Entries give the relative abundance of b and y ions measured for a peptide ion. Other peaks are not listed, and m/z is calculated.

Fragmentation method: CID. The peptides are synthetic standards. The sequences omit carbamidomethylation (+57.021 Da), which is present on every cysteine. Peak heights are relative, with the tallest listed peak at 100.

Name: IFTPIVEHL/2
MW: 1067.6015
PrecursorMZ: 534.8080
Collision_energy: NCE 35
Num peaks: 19
249.140 6 y(4)^2+
261.160 43 b(2)
269.161 1 y(2)
354.208 6 y(6)^2+
362.207 56 b(3)
398.203 4 y(3)
404.732 36 y(7)^2+
459.260 1 b(4)
469.261 18 b(8)^2+
478.266 4 y(8)^2+
497.272 5 y(4)
572.344 2 b(5)
610.356 6 y(5)
671.413 2 b(6)
707.409 98 y(6)
800.455 1 b(7)
808.456 100 y(7)
937.514 2 b(8)
955.525 4 y(8)

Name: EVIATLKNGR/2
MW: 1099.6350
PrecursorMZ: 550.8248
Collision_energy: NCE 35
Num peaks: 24
175.119 5 y(1)
229.118 25 b(2)
232.140 5 y(2)
294.185 3 y(5)^2+
342.202 14 b(3)
344.709 18 y(6)^2+
346.183 33 y(3)
378.237 1 b(7)^2+
380.227 29 y(7)^2+
413.239 8 b(4)
436.769 100 y(8)^2+
463.769 1 b(9)^2+
474.278 57 y(4)
486.303 20 y(9)^2+
514.287 9 b(5)
587.362 49 y(5)
627.371 4 b(6)
688.410 77 y(6)
755.466 1 b(7)
759.447 75 y(7)
869.509 2 b(8)
872.531 34 y(8)
926.531 3 b(9)
971.600 1 y(9)

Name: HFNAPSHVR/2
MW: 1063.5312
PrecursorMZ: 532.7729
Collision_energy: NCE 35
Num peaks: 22
175.119 3 y(1)
274.187 2 y(2)
284.137 2 b(5)^2+
285.135 49 b(2)
298.169 1 y(5)^2+
333.688 2 y(6)^2+
390.709 1 y(7)^2+
396.183 1 b(7)^2+
399.178 6 b(3)
411.246 1 y(3)
445.717 1 b(8)^2+
464.243 18 y(8)^2+
470.215 19 b(4)
498.278 2 y(4)
567.267 1 b(5)
595.331 38 y(5)
654.299 1 b(6)
666.368 24 y(6)
780.411 100 y(7)
791.358 2 b(7)
890.427 5 b(8)
927.480 26 y(8)

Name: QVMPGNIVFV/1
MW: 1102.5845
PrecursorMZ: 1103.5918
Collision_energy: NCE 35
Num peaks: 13
359.175 1 b(3)
364.223 1 y(3)
477.307 1 y(4)
513.249 3 b(5)
591.350 1 y(5)
627.292 3 b(6)
648.372 1 y(6)
740.376 13 b(7)
745.424 100 y(7)
839.444 28 b(8)
876.465 31 y(8)
975.533 1 y(9)
986.513 27 b(9)

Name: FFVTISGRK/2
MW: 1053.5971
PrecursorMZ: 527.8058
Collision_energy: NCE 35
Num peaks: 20
224.137 1 y(4)^2+
280.679 2 y(5)^2+
295.144 59 b(2)
303.214 3 y(2)
331.203 8 y(6)^2+
360.235 18 y(3)
380.737 67 y(7)^2+
394.213 15 b(3)
447.267 67 y(4)
454.272 31 y(8)^2+
454.753 31 b(8)^2+
495.260 36 b(4)
560.352 35 y(5)
608.344 21 b(5)
661.399 100 y(6)
695.376 6 b(6)
752.398 3 b(7)
760.468 69 y(7)
907.536 12 y(8)
908.499 23 b(8)

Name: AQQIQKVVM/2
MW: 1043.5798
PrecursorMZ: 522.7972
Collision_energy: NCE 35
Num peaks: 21
150.058 4 y(1)
200.103 4 b(2)
249.127 34 y(2)
328.162 5 b(3)
348.195 1 y(3)
349.203 5 b(6)^2+
359.220 1 y(6)^2+
398.737 49 b(7)^2+
423.249 4 y(7)^2+
441.246 7 b(4)
448.272 100 b(8)^2+
476.290 6 y(4)
487.279 3 y(8)^2+
569.304 7 b(5)
604.349 6 y(5)
697.399 6 b(6)
717.433 6 y(6)
796.468 78 b(7)
845.491 9 y(7)
895.536 25 b(8)
973.550 1 y(8)

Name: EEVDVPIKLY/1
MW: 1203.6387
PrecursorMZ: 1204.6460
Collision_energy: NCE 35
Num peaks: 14
358.161 1 b(3)
423.260 13 y(3)
473.188 3 b(4)
536.344 2 y(4)
572.256 6 b(5)
633.397 100 y(5)
669.309 2 b(6)
732.465 43 y(6)
782.393 7 b(7)
847.492 5 y(7)
910.488 4 b(8)
946.561 13 y(8)
1023.572 84 b(9)
1075.603 5 y(9)

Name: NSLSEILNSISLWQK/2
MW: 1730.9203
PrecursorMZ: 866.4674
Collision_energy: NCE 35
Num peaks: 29
275.171 6 y(2)
315.166 6 b(3)
402.198 5 b(4)
431.245 2 y(7)^2+
461.251 66 y(3)
488.267 1 y(8)^2+
531.241 4 b(5)
544.809 1 y(9)^2+
574.335 40 y(4)
644.325 19 b(6)
661.367 100 y(5)
709.388 1 y(12)^2+
757.409 29 b(7)
774.451 22 y(6)
809.446 19 y(14)^2+
861.483 1 y(7)
871.452 4 b(8)
958.484 22 b(9)
975.526 42 y(8)
1071.568 34 b(10)
1088.610 39 y(9)
1158.600 20 b(11)
1201.694 16 y(10)
1271.684 18 b(12)
1330.737 3 y(11)
1417.769 12 y(12)
1457.763 15 b(13)
1530.853 1 y(13)
1585.822 16 b(14)